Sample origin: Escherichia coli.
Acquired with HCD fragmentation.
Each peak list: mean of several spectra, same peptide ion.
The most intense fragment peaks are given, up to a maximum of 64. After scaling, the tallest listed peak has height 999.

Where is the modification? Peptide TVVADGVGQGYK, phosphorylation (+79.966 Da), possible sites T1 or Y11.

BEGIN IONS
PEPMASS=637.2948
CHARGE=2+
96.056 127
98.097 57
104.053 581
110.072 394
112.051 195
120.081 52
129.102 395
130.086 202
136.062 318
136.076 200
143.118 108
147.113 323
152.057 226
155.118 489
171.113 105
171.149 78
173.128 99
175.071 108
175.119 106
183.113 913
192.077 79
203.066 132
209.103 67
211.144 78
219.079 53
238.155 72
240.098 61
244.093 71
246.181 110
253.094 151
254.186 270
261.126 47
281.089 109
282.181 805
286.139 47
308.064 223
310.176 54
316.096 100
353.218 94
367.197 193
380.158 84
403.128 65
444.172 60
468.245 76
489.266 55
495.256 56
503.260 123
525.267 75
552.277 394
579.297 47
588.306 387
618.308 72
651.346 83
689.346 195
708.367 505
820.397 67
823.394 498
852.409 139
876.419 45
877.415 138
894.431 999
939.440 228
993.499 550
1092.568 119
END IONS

Site: T1. Peptide: T(ph)VVADGVGQGYK. The signal assigned to y7 at 708.367, y9 at 894.431 and y10 at 993.499 is compatible with T1 and not with Y11.

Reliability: 99%
Identified fragments: 129.102 is y1-H2O | 130.086 is y1-NH3 | 136.076 is Y immonium | 143.118 is internal VA-CO | 147.113 is y1 | 171.113 is internal VA | 183.113 is b2-H3PO4 | 244.093 is internal ADG | 253.094 is a2 | 281.089 is b2 | 282.181 is b3-H3PO4 | 286.139 is internal VAD | 310.176 is y2 | 353.218 is b4-H3PO4 | 367.197 is y3 | 380.158 is b3 | 468.245 is b5-H3PO4 | 495.256 is y4 | 525.267 is b6-H3PO4 | 552.277 is y5 | 588.306 is p-H3PO4(2+) | 651.346 is y6 | 708.367 is y7 | 823.394 is y8 | 876.419 is y9-H2O | 894.431 is y9 | 993.499 is y10 | 1092.568 is y11